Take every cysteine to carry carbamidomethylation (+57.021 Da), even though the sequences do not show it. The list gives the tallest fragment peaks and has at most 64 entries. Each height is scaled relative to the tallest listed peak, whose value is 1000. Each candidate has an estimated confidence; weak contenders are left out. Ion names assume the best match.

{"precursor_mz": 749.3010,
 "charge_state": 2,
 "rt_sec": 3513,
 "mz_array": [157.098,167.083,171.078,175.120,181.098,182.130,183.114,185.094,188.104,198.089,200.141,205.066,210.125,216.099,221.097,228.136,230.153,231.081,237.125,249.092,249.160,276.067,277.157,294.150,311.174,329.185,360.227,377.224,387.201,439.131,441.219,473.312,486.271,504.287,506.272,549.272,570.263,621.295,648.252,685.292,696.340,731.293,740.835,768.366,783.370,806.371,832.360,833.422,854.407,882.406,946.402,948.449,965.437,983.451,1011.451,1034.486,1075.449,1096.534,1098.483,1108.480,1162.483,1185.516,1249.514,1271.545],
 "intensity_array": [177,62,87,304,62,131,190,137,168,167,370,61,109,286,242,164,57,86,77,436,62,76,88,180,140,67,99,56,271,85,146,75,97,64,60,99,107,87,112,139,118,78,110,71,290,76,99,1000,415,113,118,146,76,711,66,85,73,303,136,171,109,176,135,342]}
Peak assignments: 294.150 [y2] | 441.219 [y3] | 570.263 [y4] | 685.292 [y5] | 832.360 [y6] | 946.402 [y7] | 1075.449 [y8] | 1162.483 [y9] | 1249.514 [y10] | 249.092 [b2] | 230.153 [y2-CH4SO] | 621.295 [y5-CH4SO] | 768.366 [y6-CH4SO] | 882.406 [y7-CH4SO] | 1011.451 [y8-CH4SO] | 1098.483 [y9-CH4SO] | 1185.516 [y10-CH4SO] | 185.094 [b2-CH4SO] | 231.081 [b2-H2O] | 221.097 [a2]
Plausible peptides:
  M[Oxidation]TSSENFDEFM[Oxidation]K (prob. 0.99)
Modified residues: oxidation on M1 and oxidation on M11 | Chemical formula: C62H92N14O25S2 | Protein match: Fatty acid-binding protein, muscle (BmFABP1, Q2QEH2) | Location: 10-21 | Species: Bombyx mori | Order not fixed by the main ion series: M1-T2, M11-K12
Likely co-fragmented peptide: QVYCDPSYVPDR (2+), giving 175.120 [y1] | 228.136 [b2] | 387.201 [y3] | 486.271 [y4] | 833.422 [y7] | 948.449 [y8] | 1108.480 [y9] | 1271.545 [y10]

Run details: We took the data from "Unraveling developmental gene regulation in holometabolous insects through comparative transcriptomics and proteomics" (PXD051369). The sample under study is from Bombyx mori. Sample conditions: material: whole animal; time: egg, freshly laid (white); stage: egg. Digestion of the proteins employed trypsin. Peptides were fragmented with HCD and the spectra were recorded on Orbitrap Exploris 480.